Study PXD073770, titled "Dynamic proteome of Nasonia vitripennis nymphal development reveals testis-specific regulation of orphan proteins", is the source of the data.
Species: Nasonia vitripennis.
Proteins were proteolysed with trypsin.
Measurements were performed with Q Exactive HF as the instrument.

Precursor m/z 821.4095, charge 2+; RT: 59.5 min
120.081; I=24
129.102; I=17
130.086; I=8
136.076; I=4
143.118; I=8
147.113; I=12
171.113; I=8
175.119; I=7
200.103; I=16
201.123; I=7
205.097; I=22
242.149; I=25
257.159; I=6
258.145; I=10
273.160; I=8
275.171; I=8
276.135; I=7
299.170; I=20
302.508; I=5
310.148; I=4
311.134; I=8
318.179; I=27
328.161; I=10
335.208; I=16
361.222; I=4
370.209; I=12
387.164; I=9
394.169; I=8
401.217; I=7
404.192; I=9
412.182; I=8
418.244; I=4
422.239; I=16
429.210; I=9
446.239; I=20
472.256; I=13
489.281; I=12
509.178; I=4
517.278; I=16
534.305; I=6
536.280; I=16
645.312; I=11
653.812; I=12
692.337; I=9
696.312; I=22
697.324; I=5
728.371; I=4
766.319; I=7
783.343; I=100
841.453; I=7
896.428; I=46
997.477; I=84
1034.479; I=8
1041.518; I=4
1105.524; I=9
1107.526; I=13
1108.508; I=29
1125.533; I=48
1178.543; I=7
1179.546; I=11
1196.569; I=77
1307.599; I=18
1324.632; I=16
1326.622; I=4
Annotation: 147.113 (y1), 275.171 (y2), 422.239 (y3), 536.280 (y4), 696.312 (y5), 783.343 (y6), 896.428 (y7), 997.477 (y8), 1125.533 (y9), 1196.569 (y10), 1324.632 (y11), 205.097 (b2), 318.179 (b3), 446.239 (b4), 517.278 (b5), 129.102 (y1-H2O), 130.086 (y1-NH3), 257.159 (y2-H2O), 258.145 (y2-NH3), 766.319 (y6-NH3), 1107.526 (y9-H2O), 1108.508 (y9-NH3), 1179.546 (y10-NH3), 1307.599 (y11-NH3), 653.812 (y11-H2O++), 429.210 (b4-NH3), 728.371 (b7-H2O), 841.453 (b8-H2O), 418.244 (a4), 489.281 (a5), 143.118 (int GI-CO), 171.113 (int GI), 200.103 (int QA), 201.123 (int IS), 242.149 (int IQ), 276.135 (int FQ), 299.170 (int GIQ), 328.161 (int QAQ), 370.209 (int GIQA), 509.178 (int SC[Carbamidomethyl]NF), 120.081 (imm(F))
Top hit: FGIQAQTISC[Carbamidomethyl]NFQK (very high, 99%)
Formula: C72H112N20O22S
Cleavages seen: 12 of 13
Species: Nasonia vitripennis
Measured neutral mass: 1640.804 Da